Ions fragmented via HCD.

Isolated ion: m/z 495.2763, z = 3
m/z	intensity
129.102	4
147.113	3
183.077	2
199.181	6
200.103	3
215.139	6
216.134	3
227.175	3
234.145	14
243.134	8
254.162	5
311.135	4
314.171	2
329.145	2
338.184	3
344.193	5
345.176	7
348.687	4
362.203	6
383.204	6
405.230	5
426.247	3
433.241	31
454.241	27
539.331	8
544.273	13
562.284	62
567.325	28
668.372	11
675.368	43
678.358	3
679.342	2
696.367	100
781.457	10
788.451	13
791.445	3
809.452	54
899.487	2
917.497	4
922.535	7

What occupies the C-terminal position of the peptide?
K (lysine).

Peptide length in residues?
The peptide has 13 residues.

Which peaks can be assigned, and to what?
y(1) (147.11); y(2) (234.15); y(3) (362.20); y(4) (433.24); y(5) (562.28); y(6) (675.37); y(6)++ (338.18); y(7) (788.45); y(8) (917.50); b(2) (254.16); b(3) (383.20); b(4) (454.24); b(5) (567.33); b(6) (696.37); b(6)++ (348.69); b(7) (809.45); b(7)++ (405.23); b(8) (922.54); y(1)-H2O (129.10); y(2)-H2O (216.13); y(3)-H2O (344.19); y(3)-NH3 (345.18); y(5)-H2O (544.27); y(8)-H2O (899.49); b(6)-H2O (678.36); b(6)-NH3 (679.34); b(7)-H2O (791.45); a(4) (426.25); a(5) (539.33); a(6) (668.37); a(7) (781.46); int. LL-CO (199.18); int. AQ (200.10); int. LE-CO (215.14); int. LL (227.18); int. LE (243.13); int. EAQ-H2O (311.14); int. EAL (314.17); int. EAQ (329.15)

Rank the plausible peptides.
RPEALELLEAQSK
ID confidence: 0.99

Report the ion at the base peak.
Identity of m/z 696.367: b(6) - the first 6 residues (RPEALE), charge 1+.

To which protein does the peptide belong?
Kv channel-interacting protein 4 (KCNIP4, Q6PIL6), residues 69 to 81.

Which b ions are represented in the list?
b2, b3, b4, b5, b6, b7 and b8.

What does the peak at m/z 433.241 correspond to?
Peak at m/z 433.241, assigned y(4): the last 4 residues (AQSK), charge 1+.